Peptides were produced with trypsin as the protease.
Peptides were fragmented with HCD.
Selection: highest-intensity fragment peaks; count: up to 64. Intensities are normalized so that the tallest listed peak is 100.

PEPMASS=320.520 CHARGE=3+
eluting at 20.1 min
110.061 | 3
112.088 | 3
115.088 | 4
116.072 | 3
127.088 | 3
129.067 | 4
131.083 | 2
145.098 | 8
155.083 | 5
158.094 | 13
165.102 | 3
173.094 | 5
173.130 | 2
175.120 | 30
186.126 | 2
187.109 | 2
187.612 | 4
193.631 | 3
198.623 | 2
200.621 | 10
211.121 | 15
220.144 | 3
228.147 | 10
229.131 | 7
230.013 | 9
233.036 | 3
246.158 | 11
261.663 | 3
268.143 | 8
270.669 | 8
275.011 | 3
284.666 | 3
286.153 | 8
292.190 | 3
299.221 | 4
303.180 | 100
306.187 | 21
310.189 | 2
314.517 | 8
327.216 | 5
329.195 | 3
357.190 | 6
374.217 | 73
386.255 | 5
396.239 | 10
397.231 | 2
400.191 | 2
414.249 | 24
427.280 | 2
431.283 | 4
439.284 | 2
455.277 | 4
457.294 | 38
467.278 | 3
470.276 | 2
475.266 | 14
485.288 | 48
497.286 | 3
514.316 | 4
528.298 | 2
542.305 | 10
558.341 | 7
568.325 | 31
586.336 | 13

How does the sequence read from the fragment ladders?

Precursor neutral mass is 958.538 Da (m/z 320.520, charge state 3+).

y-ion series, C-terminus onward, starting at 19.018 (water plus a proton):
y1 175.120: +156.102 = R
y2 246.158: +71.038 = A
y3 303.180: +57.022 = G
y4 374.217: +71.037 = A
y5 475.266: +101.049 = T
Subtract the last y ion from the whole peptide (MH+): 484.28 = a gap, not read here

b series, read from the N-terminus, beginning at a proton (1.007):
b2 228.147: +227.140 = a gap, perhaps A + R, or L/I + N, or Q + V
b3 327.216: +99.069 = V
b4 414.249: +87.033 = S
b5 485.288: +71.039 = A
b6 586.336: +101.048 = T

That gives <227.140>VSATAGAR; these steps do not settle the rest.

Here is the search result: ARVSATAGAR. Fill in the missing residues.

The gap of 227.140 is AR, calculated 227.138.
Total: 958.531 Da calculated, 958.538 Da from the precursor.

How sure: near certain, 99%
Peaks accounted for: 175.120 = y1+ | 246.158 = y2+ | 303.180 = y3+ | 374.217 = y4+ | 187.612 = y4++ | 475.266 = y5+ | 228.147 = b2+ | 327.216 = b3+ | 414.249 = b4+ | 485.288 = b5+ | 586.336 = b6+ | 158.094 = y1-NH3+ | 229.131 = y2-NH3+ | 286.153 = y3-NH3+ | 357.190 = y4-NH3+ | 528.298 = y6-H2O+ | 211.121 = b2-NH3+ | 310.189 = b3-NH3+ | 396.239 = b4-H2O+ | 198.623 = b4-H2O++ | 467.278 = b5-H2O+ | 568.325 = b6-H2O+ | 284.666 = b6-H2O++ | 299.221 = a3+ | 386.255 = a4+ | 457.294 = a5+ | 558.341 = a6+ | 314.517 = parent-H2O+++ | 129.067 = int AG | 145.098 = int AT-CO | 155.083 = int AT-H2O | 173.094 = int AT | 187.109 = int VS | 112.088 = imm. R-NH3